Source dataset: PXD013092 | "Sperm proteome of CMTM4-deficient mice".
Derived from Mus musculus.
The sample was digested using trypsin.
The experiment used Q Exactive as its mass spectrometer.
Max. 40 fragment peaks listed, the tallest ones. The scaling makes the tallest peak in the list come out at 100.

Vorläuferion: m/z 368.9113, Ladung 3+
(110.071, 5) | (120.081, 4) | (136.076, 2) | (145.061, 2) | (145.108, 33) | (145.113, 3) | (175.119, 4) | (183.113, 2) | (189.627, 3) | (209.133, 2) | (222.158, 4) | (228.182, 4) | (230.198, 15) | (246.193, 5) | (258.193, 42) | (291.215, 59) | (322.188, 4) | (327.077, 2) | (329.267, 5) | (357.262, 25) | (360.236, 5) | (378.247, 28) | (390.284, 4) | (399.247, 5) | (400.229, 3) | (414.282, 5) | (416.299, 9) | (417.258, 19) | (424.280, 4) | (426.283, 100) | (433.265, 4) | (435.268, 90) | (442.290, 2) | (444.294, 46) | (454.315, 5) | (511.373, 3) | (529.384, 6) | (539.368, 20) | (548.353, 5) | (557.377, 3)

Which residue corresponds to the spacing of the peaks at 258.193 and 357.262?
The two peaks differ by 99.069; this matches valine (V), residue mass 99.068.

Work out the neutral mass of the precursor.
Multiplying (m/z − 1.00728) by 3 gives a neutral mass of 1103.712 Da.

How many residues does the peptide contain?
Residues: 8.

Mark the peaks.
ion	m/z
y1 +K(itraq4)	291.215
y2 +S	378.247
y2++	189.627
y3 +G	435.268
y4 +I	548.353
b1 +(itraq4)-L	258.193
b2 +V	357.262
b3 +S	444.294
b4 +L	557.377
y2-H2O	360.236
y3-H2O	417.258
y3-H2O++	209.133
b3-H2O	426.283
b4-H2O	539.368
a1	230.198
a2	329.267
a3	416.299
a4	529.384
internal GS	145.061
tag ion	145.108

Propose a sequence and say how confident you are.
(itraq4)-LVSLIGSK(itraq4) [almost certain]

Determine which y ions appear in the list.
y1, y2, y3 and y4.

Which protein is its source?
Proteasome subunit alpha type-1 (Psma1, Q9R1P4), residues 108 to 115.